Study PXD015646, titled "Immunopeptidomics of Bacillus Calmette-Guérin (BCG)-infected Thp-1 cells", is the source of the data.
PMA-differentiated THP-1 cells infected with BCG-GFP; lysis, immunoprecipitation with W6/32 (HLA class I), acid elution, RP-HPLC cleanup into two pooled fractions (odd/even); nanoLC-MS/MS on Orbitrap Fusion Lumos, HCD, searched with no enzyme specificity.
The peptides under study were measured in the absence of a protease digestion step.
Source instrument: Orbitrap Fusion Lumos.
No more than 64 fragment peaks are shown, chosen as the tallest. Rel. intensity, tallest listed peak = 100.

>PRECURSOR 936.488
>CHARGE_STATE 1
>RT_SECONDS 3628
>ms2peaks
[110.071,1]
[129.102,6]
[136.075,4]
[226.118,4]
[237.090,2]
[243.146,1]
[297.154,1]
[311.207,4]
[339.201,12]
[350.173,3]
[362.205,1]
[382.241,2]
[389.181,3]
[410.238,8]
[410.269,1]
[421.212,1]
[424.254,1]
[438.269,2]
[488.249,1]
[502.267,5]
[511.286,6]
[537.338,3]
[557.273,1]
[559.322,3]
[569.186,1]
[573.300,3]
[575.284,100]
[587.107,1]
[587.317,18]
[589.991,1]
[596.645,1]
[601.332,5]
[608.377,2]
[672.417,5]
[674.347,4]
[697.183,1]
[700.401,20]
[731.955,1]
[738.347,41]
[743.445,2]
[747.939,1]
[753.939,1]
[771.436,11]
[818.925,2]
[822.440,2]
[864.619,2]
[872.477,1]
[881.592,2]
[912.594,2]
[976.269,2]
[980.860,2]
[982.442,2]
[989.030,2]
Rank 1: VVYPGAIAM(ox)
Confidence: very high
Chemical formula: C43H69N9O12S
Intensity explained: 77%
Bond coverage: 6 of 8
Source protein: Transcription factor SOX-5 (SOX5, P35711)
Assignments:
- 136.075: Y immonium
- 226.118: internal PGA
- 237.090: y2
- 339.201: internal PGAI
- 350.173: y3
- 362.205: b3
- 389.181: internal YPGA
- 410.238: internal PGAIA
- 421.212: y4
- 511.286: y6-CH4SO
- 559.322: a6
- 575.284: y6
- 587.317: b6
- 674.347: y7-CH4SO
- 700.401: b7
- 738.347: y7
- 743.445: a8
- 771.436: b8